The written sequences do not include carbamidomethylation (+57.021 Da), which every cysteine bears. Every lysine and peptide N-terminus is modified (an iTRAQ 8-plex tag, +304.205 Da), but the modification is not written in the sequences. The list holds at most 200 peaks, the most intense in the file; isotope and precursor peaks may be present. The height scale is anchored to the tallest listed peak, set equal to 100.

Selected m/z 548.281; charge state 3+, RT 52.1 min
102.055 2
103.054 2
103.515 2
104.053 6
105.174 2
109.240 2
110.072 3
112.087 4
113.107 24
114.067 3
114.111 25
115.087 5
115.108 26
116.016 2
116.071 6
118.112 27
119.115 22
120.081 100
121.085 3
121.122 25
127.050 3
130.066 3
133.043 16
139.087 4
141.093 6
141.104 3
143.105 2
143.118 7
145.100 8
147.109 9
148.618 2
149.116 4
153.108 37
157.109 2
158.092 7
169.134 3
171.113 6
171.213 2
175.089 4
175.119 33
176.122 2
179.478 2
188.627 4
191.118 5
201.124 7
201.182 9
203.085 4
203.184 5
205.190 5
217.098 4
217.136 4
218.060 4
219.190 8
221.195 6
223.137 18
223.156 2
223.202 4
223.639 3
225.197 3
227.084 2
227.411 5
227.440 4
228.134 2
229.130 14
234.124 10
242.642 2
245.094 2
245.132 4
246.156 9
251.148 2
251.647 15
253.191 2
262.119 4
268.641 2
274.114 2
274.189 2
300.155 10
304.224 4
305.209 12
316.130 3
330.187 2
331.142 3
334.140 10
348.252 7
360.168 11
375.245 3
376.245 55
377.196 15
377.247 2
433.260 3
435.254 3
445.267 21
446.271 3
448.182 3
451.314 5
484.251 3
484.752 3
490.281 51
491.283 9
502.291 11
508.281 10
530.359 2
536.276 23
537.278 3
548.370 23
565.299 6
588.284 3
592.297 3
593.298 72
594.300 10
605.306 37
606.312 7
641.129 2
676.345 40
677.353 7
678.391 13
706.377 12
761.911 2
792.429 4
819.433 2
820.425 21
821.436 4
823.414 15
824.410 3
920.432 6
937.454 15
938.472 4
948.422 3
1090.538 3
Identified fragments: {"593.298": "b3", "376.245": "b1", "490.281": "y4", "676.345": "y6", "605.306": "y5", "175.119": "y1", "118.112": "tag reporter", "115.108": "tag reporter", "114.111": "tag reporter", "121.122": "tag reporter", "113.107": "tag reporter", "536.276": "b2", "119.115": "tag reporter", "820.425": "b5", "133.043": "Imm-C(cam)", "377.196": "y3", "823.414": "y7", "937.454": "y8", "229.130": "y2-NH3", "678.391": "a4", "706.377": "b4", "360.168": "y3-NH3", "594.300": "b3 M+1", "234.124": "int. NF-CO", "334.140": "int. FAD", "508.281": "a2", "300.155": "int. ADL", "246.156": "y2", "491.283": "y4 M+1", "143.118": "int. GL-CO", "348.252": "a1", "677.353": "y6 M+1", "158.092": "y1-NH3", "606.312": "y5 M+1", "920.432": "y8-NH3", "565.299": "a3", "171.113": "int. GL", "104.053": "Imm-M", "245.132": "int. LM", "218.060": "int. CG", "175.089": "int. MA-CO", "203.085": "int. MA", "217.136": "int. LM-CO", "792.429": "a5", "262.119": "int. NF", "112.087": "Imm-R-NH3", "537.278": "b2 M+1", "588.284": "y5-NH3", "1090.538": "y10-NH3", "331.142": "int. CGL", "448.182": "int. NFAD", "228.134": "int. LN", "377.247": "b1 M+1", "157.109": "y1-H2O", "176.122": "y1 M+1"}
Top hit: ACGLNFADLMAR
Confidence: 99%
Modified residues: only the fixed ones
Calculated mass: 1641.8274 Da
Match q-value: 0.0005
Protein match: Synaptic vesicle membrane protein VAT-1 homolog (VAT1, A0A452EGM8)
Position in protein: 94-105
Organism: Capra hircus
Measured neutral mass: 1641.821 Da
Stretches of unproven order: none

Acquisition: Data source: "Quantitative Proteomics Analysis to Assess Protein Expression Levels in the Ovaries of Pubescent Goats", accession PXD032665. The sample under study is from Capra hircus. Cleavage enzyme: trypsin. The experiment used Q Exactive HF as its mass spectrometer.